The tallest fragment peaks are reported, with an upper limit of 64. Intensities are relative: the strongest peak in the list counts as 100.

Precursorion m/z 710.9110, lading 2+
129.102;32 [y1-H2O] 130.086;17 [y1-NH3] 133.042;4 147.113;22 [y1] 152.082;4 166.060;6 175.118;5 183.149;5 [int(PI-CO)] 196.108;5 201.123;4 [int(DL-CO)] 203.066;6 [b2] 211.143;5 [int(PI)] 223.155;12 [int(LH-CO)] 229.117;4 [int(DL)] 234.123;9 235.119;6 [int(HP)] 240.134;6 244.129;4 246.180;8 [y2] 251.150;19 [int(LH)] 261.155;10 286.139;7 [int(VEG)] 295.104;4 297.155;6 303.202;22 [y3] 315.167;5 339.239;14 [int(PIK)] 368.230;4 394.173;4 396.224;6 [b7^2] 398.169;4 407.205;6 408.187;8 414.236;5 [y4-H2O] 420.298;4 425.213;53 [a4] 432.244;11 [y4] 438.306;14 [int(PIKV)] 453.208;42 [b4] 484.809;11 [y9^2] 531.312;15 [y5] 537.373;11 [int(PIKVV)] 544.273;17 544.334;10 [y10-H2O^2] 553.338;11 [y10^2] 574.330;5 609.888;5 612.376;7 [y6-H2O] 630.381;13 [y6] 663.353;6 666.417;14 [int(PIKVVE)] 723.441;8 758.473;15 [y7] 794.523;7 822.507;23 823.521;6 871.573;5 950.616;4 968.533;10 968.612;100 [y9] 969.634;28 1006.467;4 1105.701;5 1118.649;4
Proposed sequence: SDLHPIKVVEGVK - 99%
Modified residues: none
Molecular formula: C64H109N17O19
Theoretical neutral mass: 1419.8086 Da
Backbone bonds with an ion: 10 of 12
From protein: DNA-directed RNA polymerase II subunit RPB1 (POLR2A, P24928)
Position in protein: 1002-1014
Precursor neutral mass: 1419.807 Da
Order not fixed by the main ion series: S1-D2, P5-I6

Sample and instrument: Species: Homo sapiens. Recorded for this sample: clinical group: histologically normal; time: fetal; material: gut; extract: basic reversed-phase peptide fractionation; method: basic reversed-phase fractionation, LTQ Orbitrap Elite; fraction: 10. How were the ions fragmented? By HCD.